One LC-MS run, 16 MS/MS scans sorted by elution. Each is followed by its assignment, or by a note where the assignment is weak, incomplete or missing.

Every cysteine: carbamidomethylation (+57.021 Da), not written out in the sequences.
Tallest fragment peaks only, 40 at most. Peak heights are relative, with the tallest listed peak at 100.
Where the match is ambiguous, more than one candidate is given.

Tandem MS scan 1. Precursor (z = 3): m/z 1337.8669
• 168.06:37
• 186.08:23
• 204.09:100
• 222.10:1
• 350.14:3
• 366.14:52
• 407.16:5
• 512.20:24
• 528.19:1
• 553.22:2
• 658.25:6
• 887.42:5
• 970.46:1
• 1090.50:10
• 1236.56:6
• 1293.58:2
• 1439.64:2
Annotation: no ion series assigned
Shortlist: none found

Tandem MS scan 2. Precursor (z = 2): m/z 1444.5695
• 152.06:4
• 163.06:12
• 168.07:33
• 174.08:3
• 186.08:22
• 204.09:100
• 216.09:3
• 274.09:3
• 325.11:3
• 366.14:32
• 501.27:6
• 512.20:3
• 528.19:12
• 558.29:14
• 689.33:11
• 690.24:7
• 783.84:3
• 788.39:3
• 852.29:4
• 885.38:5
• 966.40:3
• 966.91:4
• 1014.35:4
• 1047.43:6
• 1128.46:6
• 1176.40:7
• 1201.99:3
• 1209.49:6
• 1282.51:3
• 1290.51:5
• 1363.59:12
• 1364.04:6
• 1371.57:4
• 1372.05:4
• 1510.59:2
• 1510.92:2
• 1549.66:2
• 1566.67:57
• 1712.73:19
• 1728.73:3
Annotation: 501.27 y4, 558.29 y5, 689.33 y6, 788.39 y7, 168.07 HexNAc-2H2O, 186.08 HexNAc-H2O, 204.09 HexNAc, 366.14 HexHexNAc, 512.20 HexHexNAcFuc, 528.19 Hex2HexNAc, 783.84 Y1^2+, 885.38 Y2^2+, 966.40 Y3^2+, 1047.43 Y4^2+, 1128.46 Y5^2+, 1363.59 Y0, 1566.67 Y1, 1712.73 Y1+Fuc, 966.91 Y3^2+ isotope
Shortlist:
1. DVN[Glycan:HexNAc2Hex6Fuc1]CSVMGPQEK: good

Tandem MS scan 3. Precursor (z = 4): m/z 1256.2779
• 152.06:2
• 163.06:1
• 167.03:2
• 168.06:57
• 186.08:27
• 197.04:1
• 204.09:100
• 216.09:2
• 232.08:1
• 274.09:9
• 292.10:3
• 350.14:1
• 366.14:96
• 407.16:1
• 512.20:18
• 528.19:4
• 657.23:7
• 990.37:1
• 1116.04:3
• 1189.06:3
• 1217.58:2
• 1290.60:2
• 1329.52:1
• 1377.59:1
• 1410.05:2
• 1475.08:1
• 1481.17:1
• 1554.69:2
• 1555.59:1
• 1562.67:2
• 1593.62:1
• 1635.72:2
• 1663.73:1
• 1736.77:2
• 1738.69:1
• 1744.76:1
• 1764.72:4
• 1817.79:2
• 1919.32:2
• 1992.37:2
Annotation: no ion series assigned
Shortlist: no peptide assigned

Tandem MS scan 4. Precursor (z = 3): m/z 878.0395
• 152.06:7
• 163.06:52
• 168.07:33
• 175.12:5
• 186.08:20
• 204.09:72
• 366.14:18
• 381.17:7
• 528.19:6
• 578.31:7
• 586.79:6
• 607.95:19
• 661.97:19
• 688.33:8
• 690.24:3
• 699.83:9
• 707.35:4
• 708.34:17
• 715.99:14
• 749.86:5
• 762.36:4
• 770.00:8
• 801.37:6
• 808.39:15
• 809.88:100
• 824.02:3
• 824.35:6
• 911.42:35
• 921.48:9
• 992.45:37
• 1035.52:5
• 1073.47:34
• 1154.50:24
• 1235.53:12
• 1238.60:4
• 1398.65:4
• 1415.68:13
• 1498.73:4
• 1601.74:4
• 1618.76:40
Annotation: 175.12 y1, 578.31 y4, 707.35 y5, 808.39 y6, 921.48 y7, 1035.52 y8, 586.79 y9^2+, 381.17 b3, 168.07 HexNAc-2H2O, 186.08 HexNAc-H2O, 204.09 HexNAc, 366.14 HexHexNAc, 528.19 Hex2HexNAc, 607.95 Y2^3+, 661.97 Y3^3+, 708.34 Y0^2+, 715.99 Y4^3+, 770.00 Y5^3+, 809.88 Y1^2+, 911.42 Y2^2+, 992.45 Y3^2+, 1073.47 Y4^2+, 1154.50 Y5^2+, 1415.68 Y0, 1618.76 Y1
Shortlist:
1. WGHN[Glycan:HexNAc2Hex5]ITEFQQR: good

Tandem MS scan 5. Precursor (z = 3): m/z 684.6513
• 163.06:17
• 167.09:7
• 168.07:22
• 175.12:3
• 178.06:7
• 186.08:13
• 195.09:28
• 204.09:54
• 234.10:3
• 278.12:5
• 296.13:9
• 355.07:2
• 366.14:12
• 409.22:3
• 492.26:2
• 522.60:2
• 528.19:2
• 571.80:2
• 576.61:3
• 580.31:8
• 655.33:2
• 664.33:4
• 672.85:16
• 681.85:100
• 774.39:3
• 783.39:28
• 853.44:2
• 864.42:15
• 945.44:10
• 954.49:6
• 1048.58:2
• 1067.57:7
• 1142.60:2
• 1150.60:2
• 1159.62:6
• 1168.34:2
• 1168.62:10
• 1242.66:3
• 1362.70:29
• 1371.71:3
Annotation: 175.12 y1, 195.09 b2, 296.13 b3, 409.22 b4, 278.12 b3-18, 492.26 b5-18, 167.09 a2, 168.07 HexNAc-2H2O, 186.08 HexNAc-H2O, 204.09 HexNAc, 366.14 HexHexNAc, 522.60 Y2^3+, 528.19 Hex2HexNAc, 576.61 Y3^3+, 580.31 Y0^2+, 681.85 Y1^2+, 783.39 Y2^2+, 864.42 Y3^2+, 945.44 Y4^2+, 1159.62 Y0, 1362.70 Y1
Shortlist:
1. GHTLTLN[Glycan:HexNAc2Hex3]FTR: good

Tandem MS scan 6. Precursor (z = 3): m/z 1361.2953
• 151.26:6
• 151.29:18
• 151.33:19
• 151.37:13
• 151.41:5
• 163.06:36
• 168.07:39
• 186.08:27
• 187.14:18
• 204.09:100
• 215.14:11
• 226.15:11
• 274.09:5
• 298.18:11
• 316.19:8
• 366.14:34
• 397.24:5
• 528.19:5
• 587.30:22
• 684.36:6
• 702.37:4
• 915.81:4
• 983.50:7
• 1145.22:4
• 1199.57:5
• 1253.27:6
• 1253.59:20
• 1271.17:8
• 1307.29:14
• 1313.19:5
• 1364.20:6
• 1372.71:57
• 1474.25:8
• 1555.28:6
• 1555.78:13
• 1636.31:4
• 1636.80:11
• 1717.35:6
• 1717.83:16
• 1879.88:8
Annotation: no ion series assigned
Shortlist: unassigned

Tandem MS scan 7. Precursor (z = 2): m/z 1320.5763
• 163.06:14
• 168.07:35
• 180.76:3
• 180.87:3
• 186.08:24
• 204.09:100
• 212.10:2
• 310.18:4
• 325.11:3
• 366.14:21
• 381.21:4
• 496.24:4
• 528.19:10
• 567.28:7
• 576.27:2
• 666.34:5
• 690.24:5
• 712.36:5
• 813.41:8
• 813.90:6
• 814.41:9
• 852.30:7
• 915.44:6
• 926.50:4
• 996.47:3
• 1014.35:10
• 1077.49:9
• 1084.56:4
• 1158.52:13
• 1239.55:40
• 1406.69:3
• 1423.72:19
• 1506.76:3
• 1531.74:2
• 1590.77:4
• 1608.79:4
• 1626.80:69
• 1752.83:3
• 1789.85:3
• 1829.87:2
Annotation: 310.18 y2, 381.21 y3, 496.24 y4, 567.28 y5, 666.34 y6, 813.41 y7, 926.50 y8, 1084.56 y10, 168.07 HexNAc-2H2O, 186.08 HexNAc-H2O, 204.09 HexNAc, 366.14 HexHexNAc, 528.19 Hex2HexNAc, 712.36 Y0^2+, 813.90 Y1^2+, 915.44 Y2^2+, 996.47 Y3^2+, 1077.49 Y4^2+, 1158.52 Y5^2+, 1423.72 Y0, 1626.80 Y1, 1829.87 Y2, 212.10 int PN, 814.41 Y1^2+ isotope
Shortlist:
1. AGPN[Glycan:HexNAc2Hex5]GTLFVADAYK: good

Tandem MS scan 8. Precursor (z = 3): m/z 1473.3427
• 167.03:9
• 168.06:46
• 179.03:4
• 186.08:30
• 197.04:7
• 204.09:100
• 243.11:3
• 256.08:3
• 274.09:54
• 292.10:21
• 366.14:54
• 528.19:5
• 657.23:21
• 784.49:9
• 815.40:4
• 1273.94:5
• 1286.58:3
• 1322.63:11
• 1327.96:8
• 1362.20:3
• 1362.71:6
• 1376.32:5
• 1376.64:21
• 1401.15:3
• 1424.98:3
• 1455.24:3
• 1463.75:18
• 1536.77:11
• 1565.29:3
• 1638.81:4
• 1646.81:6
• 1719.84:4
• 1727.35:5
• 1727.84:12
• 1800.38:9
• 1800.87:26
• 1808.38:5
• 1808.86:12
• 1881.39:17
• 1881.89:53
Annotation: no ion series assigned
Shortlist: unidentified

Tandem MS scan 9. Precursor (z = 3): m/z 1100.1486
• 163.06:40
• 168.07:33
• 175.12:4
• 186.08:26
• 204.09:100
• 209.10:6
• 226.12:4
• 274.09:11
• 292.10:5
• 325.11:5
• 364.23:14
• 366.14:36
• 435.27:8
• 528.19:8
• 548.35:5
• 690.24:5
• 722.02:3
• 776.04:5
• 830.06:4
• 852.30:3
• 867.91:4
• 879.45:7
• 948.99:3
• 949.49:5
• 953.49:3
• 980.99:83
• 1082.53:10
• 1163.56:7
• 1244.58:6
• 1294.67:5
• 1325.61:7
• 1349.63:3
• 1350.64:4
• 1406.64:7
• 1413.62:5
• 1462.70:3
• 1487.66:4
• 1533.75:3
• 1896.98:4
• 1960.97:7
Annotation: 175.12 y1, 364.23 b3, 435.27 b4, 548.35 b5, 168.07 HexNAc-2H2O, 186.08 HexNAc-H2O, 204.09 HexNAc, 366.14 HexHexNAc, 528.19 Hex2HexNAc, 722.02 Y2^3+, 776.04 Y3^3+, 830.06 Y4^3+, 879.45 Y0^2+, 980.99 Y1^2+, 1082.53 Y2^2+, 1163.56 Y3^2+, 1244.58 Y4^2+, 1325.61 Y5^2+, 1960.97 Y1, 209.10 int HA
Shortlist:
1. LLHALGGDDFLGM[Oxidation]LNR carrying about 1541 Da of N-glycan of unsettled composition: good

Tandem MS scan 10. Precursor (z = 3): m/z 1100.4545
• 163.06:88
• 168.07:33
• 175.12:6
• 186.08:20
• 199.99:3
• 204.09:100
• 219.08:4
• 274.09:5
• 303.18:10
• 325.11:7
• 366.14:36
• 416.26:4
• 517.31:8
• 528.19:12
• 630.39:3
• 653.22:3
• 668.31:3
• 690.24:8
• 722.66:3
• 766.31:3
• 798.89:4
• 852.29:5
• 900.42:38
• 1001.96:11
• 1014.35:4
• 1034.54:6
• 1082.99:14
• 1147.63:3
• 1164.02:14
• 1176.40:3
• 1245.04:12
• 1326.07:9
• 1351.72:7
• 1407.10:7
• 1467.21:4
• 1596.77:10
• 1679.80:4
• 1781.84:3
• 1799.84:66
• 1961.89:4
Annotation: 175.12 y1, 303.18 y2, 416.26 y3, 517.31 y4, 630.39 y5, 653.22 b6, 766.31 b7, 219.08 a2, 168.07 HexNAc-2H2O, 186.08 HexNAc-H2O, 204.09 HexNAc, 366.14 HexHexNAc, 528.19 Hex2HexNAc, 668.31 Y2^3+, 798.89 Y0^2+, 900.42 Y1^2+, 1001.96 Y2^2+, 1082.99 Y3^2+, 1164.02 Y4^2+, 1245.04 Y5^2+, 1596.77 Y0, 1799.84 Y1
Shortlist:
1. DMSDGFISNLTIQR with an N-glycan of about 1703 Da, composition not settled: good

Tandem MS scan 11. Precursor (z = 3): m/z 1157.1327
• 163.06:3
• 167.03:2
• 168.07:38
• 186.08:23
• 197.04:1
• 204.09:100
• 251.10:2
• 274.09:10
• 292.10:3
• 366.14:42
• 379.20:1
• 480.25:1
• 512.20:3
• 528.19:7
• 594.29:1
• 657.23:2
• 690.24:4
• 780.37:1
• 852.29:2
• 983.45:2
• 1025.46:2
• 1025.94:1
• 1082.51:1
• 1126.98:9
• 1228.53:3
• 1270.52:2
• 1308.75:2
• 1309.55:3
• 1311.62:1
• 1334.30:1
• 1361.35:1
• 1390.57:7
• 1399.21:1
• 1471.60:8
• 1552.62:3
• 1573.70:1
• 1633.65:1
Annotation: 379.20 y3, 480.25 y4, 594.29 y5, 780.37 y6, 1270.52 b11, 1552.62 b13-18, 251.10 a2, 168.07 HexNAc-2H2O, 186.08 HexNAc-H2O, 204.09 HexNAc, 366.14 HexHexNAc, 528.19 Hex2HexNAc, 1126.98 Y1^2+, 1228.53 Y2^2+, 1309.55 Y3^2+, 1390.57 Y4^2+, 1471.60 Y5^2+
Shortlist:
1. DYGSQEDFTQVWNTTMK carrying about 1419 Da of N-glycan of unsettled composition: good

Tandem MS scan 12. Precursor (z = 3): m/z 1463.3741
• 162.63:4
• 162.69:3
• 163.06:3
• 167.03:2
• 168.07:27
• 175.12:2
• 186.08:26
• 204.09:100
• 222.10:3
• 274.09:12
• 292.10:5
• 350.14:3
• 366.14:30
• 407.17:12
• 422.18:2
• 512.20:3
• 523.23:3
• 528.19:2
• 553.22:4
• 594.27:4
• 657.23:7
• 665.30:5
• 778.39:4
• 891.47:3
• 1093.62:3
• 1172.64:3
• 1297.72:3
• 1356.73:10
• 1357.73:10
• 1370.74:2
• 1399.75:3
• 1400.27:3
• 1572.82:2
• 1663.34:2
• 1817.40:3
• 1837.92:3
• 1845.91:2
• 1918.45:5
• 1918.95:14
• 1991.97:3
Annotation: no ion series assigned
Shortlist: none found

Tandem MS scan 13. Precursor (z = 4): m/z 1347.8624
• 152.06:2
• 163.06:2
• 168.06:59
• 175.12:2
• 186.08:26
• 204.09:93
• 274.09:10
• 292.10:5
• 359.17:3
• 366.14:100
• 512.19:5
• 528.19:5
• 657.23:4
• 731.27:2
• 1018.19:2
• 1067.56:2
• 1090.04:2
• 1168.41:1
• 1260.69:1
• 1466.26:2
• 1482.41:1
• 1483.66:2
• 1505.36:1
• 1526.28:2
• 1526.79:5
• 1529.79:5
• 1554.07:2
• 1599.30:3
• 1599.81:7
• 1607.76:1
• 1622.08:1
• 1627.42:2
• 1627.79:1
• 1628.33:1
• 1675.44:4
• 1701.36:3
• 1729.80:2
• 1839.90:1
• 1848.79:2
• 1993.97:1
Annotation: no ion series assigned
Shortlist: unknown

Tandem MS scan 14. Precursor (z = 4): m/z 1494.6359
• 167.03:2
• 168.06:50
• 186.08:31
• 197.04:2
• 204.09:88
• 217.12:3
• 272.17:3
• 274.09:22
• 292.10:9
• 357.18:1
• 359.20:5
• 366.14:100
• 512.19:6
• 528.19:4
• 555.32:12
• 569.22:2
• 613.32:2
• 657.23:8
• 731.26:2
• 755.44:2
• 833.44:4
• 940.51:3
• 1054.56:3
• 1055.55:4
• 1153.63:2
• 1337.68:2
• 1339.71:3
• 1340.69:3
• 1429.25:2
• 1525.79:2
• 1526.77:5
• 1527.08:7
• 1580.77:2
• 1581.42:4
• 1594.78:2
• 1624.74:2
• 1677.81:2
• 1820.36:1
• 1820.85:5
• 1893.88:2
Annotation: no ion series assigned
Shortlist: unknown

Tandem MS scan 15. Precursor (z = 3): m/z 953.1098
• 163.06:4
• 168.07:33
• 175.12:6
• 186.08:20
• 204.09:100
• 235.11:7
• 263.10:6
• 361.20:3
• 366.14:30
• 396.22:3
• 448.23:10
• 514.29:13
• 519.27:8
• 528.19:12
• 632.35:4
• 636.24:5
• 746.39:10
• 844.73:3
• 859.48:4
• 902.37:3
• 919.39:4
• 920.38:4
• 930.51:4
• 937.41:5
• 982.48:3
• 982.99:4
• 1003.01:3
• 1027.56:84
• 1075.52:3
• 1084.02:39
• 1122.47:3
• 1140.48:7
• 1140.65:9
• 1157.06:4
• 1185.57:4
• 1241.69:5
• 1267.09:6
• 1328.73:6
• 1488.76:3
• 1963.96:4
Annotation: 175.12 y1, 361.20 y2, 448.23 y3, 519.27 y4, 632.35 y5, 746.39 y6, 859.48 y7, 930.51 y8, 1027.56 y9, 514.29 y9^2+, 1140.65 y10, 1241.69 y11, 1328.73 y12, 1488.76 y13, 263.10 b2, 636.24 b5, 937.41 b8, 919.39 b8-18, 920.38 b8-17, 235.11 a2, 168.07 HexNAc-2H2O, 186.08 HexNAc-H2O, 204.09 HexNAc, 366.14 HexHexNAc, 528.19 Hex2HexNAc, 844.73 Y3^3+, 982.48 Y0^2+, 1084.02 Y1^2+, 1185.57 Y2^2+, 1963.96 Y0, 396.22 int PALN, 982.99 Y0^2+ isotope
Shortlist:
1. DFVNCSTLPALNLASWR plus an N-glycan near 892 Da; its composition is open, taking the precursor as the M+1 isotope peak: good

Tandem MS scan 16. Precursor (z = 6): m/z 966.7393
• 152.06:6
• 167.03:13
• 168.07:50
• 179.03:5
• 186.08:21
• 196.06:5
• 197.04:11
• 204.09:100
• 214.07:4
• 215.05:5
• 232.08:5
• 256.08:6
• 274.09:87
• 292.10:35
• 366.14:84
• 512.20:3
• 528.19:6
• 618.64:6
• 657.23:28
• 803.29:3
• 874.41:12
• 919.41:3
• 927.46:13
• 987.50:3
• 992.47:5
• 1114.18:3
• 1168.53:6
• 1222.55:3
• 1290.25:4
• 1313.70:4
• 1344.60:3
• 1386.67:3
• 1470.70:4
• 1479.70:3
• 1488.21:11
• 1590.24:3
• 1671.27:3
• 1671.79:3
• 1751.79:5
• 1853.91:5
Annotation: no ion series assigned
Shortlist: unknown

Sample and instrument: Protease: trypsin. Precursor fragmentation: HCD.